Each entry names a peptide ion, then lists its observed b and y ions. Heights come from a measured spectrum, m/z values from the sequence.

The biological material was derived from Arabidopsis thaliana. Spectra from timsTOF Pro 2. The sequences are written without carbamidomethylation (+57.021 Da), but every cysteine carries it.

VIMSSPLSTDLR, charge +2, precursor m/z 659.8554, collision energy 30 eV
213.160   335 = b2; 288.203   549 = y2; 344.200   746 = b3; 431.232   626 = b4; 518.264   384 = b5;
591.310   456 = y5; 615.317   900 = b6; 704.394   439 = y6; 801.446   999 = y7; 888.479   445 = y8;
975.511   642 = y9; 1106.551   730 = y10

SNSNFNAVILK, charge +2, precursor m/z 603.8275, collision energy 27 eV
289.114   999 = b3; 373.281   721 = y3; 403.157   749 = b4; 472.349   756 = y4; 543.386   576 = y5;
550.226   597 = b5; 657.429   763 = y6; 804.498   486 = y7; 834.374   527 = b8; 918.541   381 = y8;
1005.573   354 = y9

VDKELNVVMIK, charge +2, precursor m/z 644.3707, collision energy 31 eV
260.197   577 = y2; 391.237   879 = y3; 472.240   456 = b4; 490.306   999 = y4; 585.324   510 = b5;
703.417   503 = y6; 798.436   516 = b7; 816.501   610 = y7; 897.504   127 = b8; 945.544   704 = y8;
1028.544   416 = b9; 1073.639   664 = y9

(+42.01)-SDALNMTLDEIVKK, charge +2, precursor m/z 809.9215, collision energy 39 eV
245.077   410 = b2; 316.114   962 = b3; 374.276   447 = y3; 429.198   608 = b4; 487.360   999 = y4;
543.241   602 = b5; 616.403   751 = y5; 674.281   596 = b6; 731.430   695 = y6; 775.329   428 = b7;
844.514   546 = y7; 945.562   354 = y8; 1076.602   168 = y9; 1190.645   751 = y10; 1303.729   304 = y11

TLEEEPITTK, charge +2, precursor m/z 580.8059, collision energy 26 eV
215.139   816 = b2; 344.182   573 = b3; 559.345   402 = y5; 602.267   999 = b5; 688.388   337 = y6;
812.404   53 = b7; 817.430   213 = y7; 946.473   775 = y8; 1059.557   355 = y9

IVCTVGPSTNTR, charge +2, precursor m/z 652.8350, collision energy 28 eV
373.190   999 = b3; 675.342   720 = y6; 732.363   855 = y7; 831.432   192 = y8; 915.460   778 = b9;
932.480   471 = y9; 1092.510   739 = y10

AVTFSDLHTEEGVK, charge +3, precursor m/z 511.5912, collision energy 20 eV
456.743   420 = y8²⁺; 506.261   734 = b5; 557.772   840 = y10²⁺; 561.288   241 = y5; 631.307   701 = y11²⁺;
662.336   249 = y6; 681.830   999 = y12²⁺; 799.394   408 = y7; 1114.537   41 = y10